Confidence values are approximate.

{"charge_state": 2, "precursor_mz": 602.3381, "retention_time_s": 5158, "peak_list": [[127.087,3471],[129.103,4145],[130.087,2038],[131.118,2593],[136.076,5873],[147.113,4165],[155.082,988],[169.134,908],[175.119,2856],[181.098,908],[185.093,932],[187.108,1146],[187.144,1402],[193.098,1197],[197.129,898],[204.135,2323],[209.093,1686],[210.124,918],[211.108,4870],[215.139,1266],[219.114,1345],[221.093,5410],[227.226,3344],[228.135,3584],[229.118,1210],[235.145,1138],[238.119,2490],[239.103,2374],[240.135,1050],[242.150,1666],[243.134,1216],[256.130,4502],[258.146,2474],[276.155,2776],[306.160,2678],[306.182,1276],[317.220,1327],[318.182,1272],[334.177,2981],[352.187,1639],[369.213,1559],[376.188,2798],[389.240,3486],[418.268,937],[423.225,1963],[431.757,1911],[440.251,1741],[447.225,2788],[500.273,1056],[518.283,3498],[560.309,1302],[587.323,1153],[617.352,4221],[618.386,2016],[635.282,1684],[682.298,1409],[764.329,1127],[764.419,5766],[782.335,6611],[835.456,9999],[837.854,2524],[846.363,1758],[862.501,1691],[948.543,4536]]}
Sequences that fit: {"(+26.02)-QTLAFVEIEK": "90%"}
Modifications: an acetaldehyde adduct on the N-terminus
Calculated monoisotopic mass: 1202.6547 Da
Precursor mass error: +5.8 ppm
Cleavages seen: 9 of 9
Order taken from the database: none
Annotated peaks: 127.087 (a1); 129.103 (y1-H2O); 130.087 (y1-NH3); 147.113 (y1); 155.082 (b1); 187.144 (TL-CO internal); 197.129 (TL-H2O internal); 211.108 (VE-H2O internal); 215.139 (TL internal); 219.114 (AF internal); 228.135 (a2); 229.118 (VE internal); 238.119 (b2-H2O); 239.103 (b2-NH3); 243.134 (EI internal); 256.130 (b2); 258.146 (y2-H2O); 276.155 (y2); 318.182 (AFV internal); 352.187 (b3-NH3); 369.213 (b3); 376.188 (FVE internal); 389.240 (y3); 423.225 (b4-NH3); 440.251 (b4); 447.225 (AFVE internal); 500.273 (y4-H2O); 518.283 (y4); 587.323 (b5); 617.352 (y5); 764.419 (y6); 835.456 (y7); 948.543 (y8)

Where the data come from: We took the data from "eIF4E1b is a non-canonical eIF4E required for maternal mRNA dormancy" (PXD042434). The sample material stems from Danio rerio. The digest was prepared with trypsin. The fragmentation method was HCD.